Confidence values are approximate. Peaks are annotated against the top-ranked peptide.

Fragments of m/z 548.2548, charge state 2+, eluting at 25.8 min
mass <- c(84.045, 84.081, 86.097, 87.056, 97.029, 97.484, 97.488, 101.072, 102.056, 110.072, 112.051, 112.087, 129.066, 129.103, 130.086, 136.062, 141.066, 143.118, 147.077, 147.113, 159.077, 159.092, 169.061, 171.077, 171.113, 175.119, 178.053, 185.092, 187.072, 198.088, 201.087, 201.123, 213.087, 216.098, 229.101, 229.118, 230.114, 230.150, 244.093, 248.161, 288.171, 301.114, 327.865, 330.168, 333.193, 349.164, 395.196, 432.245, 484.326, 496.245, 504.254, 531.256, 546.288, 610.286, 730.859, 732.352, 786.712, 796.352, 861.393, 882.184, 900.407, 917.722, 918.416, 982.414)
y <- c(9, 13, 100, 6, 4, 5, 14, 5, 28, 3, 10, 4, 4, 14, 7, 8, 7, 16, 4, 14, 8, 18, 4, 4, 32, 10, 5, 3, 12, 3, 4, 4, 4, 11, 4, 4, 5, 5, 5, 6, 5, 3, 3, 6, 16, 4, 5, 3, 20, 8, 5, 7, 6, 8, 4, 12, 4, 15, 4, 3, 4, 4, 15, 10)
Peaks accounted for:
84.045 → E-18 immonium
84.081 → K-17 immonium
86.097 → L/I immonium
87.056 → N immonium
102.056 → E immonium
129.103 → y1-18
130.086 → y1-17
143.118 → a2
147.113 → y1
171.113 → b2
230.150 → y2-18
244.093 → int(GEG)
248.161 → y2
301.114 → int(GEN)
395.196 → y3
432.245 → y4-64
496.245 → y4
546.288 → y5-64
610.286 → y5
732.352 → y7-64
796.352 → y7
861.393 → y8-64
918.416 → y9-64
982.414 → y9
Proposed peptide: LGEGENTM(ox)TK, 99%
Modifications: oxidation on M8; Mass error: +3.3 ppm; Measured neutral mass: 1094.495 Da; Stretches of unproven order: G4-E5

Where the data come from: Sample details: organism: Montipora capitata; material: coral tissue and skeletal matrix. Protein digestion was performed with trypsin. Which instrument and fragmentation? Q Exactive and HCD.